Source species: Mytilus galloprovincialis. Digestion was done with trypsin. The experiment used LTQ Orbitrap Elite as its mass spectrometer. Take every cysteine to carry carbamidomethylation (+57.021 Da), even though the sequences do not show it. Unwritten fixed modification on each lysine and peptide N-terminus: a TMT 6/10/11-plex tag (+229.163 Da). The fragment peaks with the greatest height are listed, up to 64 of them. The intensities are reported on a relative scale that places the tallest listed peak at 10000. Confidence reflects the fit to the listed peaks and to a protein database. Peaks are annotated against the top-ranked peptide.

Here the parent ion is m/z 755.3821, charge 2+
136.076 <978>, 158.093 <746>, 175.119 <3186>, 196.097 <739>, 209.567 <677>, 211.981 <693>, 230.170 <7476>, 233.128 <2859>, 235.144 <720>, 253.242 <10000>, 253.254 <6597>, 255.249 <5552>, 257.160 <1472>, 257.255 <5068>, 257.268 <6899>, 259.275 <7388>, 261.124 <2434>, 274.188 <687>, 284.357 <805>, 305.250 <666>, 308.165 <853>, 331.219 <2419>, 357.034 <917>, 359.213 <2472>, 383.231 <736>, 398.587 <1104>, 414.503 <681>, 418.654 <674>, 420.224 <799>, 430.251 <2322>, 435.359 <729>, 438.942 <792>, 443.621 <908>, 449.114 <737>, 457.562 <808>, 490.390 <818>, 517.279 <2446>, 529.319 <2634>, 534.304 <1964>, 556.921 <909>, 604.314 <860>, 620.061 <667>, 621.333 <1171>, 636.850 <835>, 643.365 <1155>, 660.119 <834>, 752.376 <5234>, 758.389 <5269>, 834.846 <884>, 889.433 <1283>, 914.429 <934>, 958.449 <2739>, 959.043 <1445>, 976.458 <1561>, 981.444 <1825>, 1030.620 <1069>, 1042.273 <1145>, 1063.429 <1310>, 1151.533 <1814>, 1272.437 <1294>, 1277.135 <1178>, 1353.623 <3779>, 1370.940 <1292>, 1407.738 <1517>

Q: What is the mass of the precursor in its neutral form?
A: Neutral mass: 1508.750 Da; formula: (m/z − 1.00728) × 2.

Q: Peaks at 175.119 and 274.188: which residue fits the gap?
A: For a gap of 99.069, the match is valine (V), with residue mass 99.068.

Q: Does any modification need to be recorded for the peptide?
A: Modifications to report: none.

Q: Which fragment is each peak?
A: y1 +R = 175.119, y2 +V = 274.188, y4 +PY = 534.304, y5 +S = 621.333, y6 +M = 752.376, y8 +ND = 981.444, b1 +E = 359.213, b2 +A = 430.251, b3 +V = 529.319, b4 +N = 643.365, b5 +D = 758.389, b6 +M = 889.433, b7 +S = 976.458, y1-NH3 = 158.093, y2-NH3 = 257.160, y3-NH3 = 420.224, y4-NH3 = 517.279, y5-NH3 = 604.314, b7-H2O = 958.449, a1 = 331.219, immonium Y = 136.076, cleaved tag = 230.170

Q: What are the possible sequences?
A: {"EAVNDMSPYVR": "near certain, 99%"}